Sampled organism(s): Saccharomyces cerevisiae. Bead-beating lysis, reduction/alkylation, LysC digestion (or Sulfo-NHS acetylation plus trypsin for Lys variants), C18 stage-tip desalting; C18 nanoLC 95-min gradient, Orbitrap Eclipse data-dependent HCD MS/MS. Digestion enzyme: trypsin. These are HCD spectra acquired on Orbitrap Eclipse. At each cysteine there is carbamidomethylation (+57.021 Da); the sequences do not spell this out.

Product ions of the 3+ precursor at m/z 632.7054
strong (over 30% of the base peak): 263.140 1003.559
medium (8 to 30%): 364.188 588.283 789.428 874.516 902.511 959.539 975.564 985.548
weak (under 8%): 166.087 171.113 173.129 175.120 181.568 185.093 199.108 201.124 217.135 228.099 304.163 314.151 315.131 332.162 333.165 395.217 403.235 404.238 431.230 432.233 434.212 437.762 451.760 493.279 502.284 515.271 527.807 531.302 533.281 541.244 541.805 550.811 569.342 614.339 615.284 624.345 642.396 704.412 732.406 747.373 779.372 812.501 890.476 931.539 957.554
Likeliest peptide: SLNSIANK(ac)TIK(ac)PISK(ac)R (0.30)
Peaks accounted for: 175.12 [y1 +R], 642.40 [y5], 812.50 [y6 +K(ac)], 201.12 [b2 +SL], 173.13 [a2]